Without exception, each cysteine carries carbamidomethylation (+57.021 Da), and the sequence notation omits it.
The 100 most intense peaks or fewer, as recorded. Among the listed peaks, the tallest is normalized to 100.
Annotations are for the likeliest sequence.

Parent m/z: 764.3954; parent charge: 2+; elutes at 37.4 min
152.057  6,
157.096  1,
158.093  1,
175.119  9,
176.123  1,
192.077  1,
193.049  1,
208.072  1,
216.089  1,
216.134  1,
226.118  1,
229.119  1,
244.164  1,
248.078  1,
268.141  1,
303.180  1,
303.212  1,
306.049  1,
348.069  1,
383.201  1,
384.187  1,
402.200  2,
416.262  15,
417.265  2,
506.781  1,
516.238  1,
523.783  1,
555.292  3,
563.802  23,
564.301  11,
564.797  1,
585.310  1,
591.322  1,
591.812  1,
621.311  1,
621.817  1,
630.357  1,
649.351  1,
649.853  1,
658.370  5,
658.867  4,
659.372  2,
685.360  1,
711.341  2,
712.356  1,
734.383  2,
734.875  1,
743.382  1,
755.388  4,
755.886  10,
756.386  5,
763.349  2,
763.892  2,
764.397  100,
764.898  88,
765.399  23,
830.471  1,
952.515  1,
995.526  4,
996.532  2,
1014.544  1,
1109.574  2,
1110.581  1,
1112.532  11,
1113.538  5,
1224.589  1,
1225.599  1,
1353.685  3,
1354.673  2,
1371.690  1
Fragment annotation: parent^2+ = 764.397 | parent^2+ isotope = 764.898 | parent^2+ 2nd isotope = 765.399 | y9^2+ = 563.802 | y3 = 416.262 | y9^2+ isotope = 564.301 | b10 = 1112.532 | parent-NH3^2+ = 755.886 | y1 = 175.119 | parent-NH3^2+ isotope = 756.386 | b10 isotope = 1113.538 | parent-H2O^2+ = 755.388 | y8-NH3 = 995.526 | y9-NH3^2+ = 555.292 | b12 = 1353.685 | y3 isotope = 417.265 | y9-NH3 = 1109.574 | b4 = 402.200 | y8-NH3 isotope = 996.532 | b11 = 1225.599 | internal-SK = 216.134 | y10^2+ isotope = 621.817 | y10^2+ = 621.311 | b4-H2O = 384.187 | y10-NH3 = 1224.589 | y5 = 630.357 | y9-NH3 isotope = 1110.581 | b5 = 516.238 | y8^2+ = 506.781 | y11^2+ = 685.360 | y1 isotope = 176.123 | y2 = 303.180 | internal-PER = 383.201 | y1-NH3 = 158.093 | internal-DL = 229.119
Sequence: ASKDNPERVDLQR
Conf.: very strong, 99%
Modified residues: none; Formula: C62H106N22O23; Monoisotopic mass: 1526.7801 Da; Precursor mass error: -2.5 ppm; Bonds covered: 8 of 12; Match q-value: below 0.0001; Observed mass: 1526.776 Da; Residues the ladder does not order: A1-S2, P6-R8, V9-D10

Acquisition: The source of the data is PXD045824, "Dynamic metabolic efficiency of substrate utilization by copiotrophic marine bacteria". The study covers Alteromonas macleodii and Ruegeria pomeroyi DSS-3. Conditions of this sample: strain: DSS-3; material: cells; medium: glucose + acetate. Peptides were produced with trypsin as the protease. Spectra were acquired on Orbitrap Fusion.